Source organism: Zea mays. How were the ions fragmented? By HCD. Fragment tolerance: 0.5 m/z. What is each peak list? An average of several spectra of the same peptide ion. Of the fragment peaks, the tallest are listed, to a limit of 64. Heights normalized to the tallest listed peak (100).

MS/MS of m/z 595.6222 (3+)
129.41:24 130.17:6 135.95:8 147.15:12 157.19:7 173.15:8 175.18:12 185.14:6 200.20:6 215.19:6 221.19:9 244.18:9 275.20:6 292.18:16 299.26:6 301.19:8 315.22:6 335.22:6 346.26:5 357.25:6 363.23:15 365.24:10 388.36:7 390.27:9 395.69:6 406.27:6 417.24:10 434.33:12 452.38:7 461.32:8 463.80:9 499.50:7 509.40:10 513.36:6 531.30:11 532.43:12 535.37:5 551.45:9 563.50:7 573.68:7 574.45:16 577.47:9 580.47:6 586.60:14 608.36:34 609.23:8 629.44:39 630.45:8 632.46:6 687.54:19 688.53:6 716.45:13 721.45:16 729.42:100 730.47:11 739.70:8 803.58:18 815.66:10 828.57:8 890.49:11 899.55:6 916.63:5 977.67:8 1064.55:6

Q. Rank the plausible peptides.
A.
* HGAADVGLSSSSSPAAASGR (99%)

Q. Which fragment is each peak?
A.
157.19 y1-H2O
175.18 y1
215.19 y2-NH3
301.19 y3-H2O
315.22 y7²⁺
390.27 y4
434.33 b5-H2O
452.38 b5
461.32 y5
532.43 y6
535.37 b12²⁺
551.45 b6
608.36 b7
609.23 b7 13C
629.44 y7
630.45 y7 13C
716.45 y8
721.45 b8
803.58 y9
815.66 y19-H2O²⁺
890.49 y10
977.67 y11
1064.55 y12